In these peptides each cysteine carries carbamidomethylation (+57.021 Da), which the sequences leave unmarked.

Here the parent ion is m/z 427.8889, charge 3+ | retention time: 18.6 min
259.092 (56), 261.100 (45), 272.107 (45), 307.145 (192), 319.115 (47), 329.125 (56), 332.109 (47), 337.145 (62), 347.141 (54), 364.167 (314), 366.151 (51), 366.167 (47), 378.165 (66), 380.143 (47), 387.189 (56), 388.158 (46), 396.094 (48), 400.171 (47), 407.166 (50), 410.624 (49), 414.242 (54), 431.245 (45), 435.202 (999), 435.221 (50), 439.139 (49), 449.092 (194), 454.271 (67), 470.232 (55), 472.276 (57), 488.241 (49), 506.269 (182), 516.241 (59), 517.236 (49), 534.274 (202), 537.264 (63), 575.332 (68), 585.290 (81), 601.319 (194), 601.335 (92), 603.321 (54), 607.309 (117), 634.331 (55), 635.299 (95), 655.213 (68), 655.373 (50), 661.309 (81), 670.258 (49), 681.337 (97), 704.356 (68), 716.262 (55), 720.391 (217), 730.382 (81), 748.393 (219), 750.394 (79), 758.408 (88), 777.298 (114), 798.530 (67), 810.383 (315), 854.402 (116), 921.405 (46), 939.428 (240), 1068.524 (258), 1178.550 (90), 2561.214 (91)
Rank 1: LTKEEFVAGCK
P(correct): 99%
Mods: only the fixed ones | Monoisotopic mass: 1280.6435 Da | Precursor mass error: +1.1 ppm | Explained intensity: 50% | Cleavages seen: 7 of 10 | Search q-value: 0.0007 | Observed mass: 1280.645 Da
Peak labels:
259.092 56 int(EE)
261.100 45 none
272.107 45 none
307.145 192 y2
319.115 47 none
329.125 56 none
332.109 47 none
337.145 62 none
347.141 54 y3-17
364.167 314 y3
366.151 51 none
366.167 47 none
378.165 66 none
380.143 47 none
387.189 56 int(KEE)
388.158 46 none
396.094 48 none
400.171 47 none
407.166 50 none
410.624 49 none
414.242 54 none
431.245 45 none
435.202 999 y4
435.221 50 none
439.139 49 none
449.092 194 none
454.271 67 b4-18
470.232 55 none
472.276 57 b4
488.241 49 none
506.269 182 none
516.241 59 none
517.236 49 y5-17
534.274 202 y5
537.264 63 none
575.332 68 none
585.290 81 none
601.319 194 b5
601.335 92 none
603.321 54 none
607.309 117 none
634.331 55 none
635.299 95 none
655.213 68 none
655.373 50 none
661.309 81 none
670.258 49 none
681.337 97 y6
704.356 68 none
716.262 55 none
720.391 217 a6
730.382 81 b6-18
748.393 219 b6
750.394 79 none
758.408 88 none
777.298 114 none
798.530 67 none
810.383 315 y7
854.402 116 none
921.405 46 y8-18
939.428 240 y8
1068.524 258 none
1178.550 90 none
2561.214 91 none

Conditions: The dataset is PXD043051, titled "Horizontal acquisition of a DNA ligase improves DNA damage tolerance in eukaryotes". The sample material stems from Adineta vaga. Sample conditions: material: whole animal soluble protein extract. The digesting enzyme was trypsin. The data come from timsTOF Pro.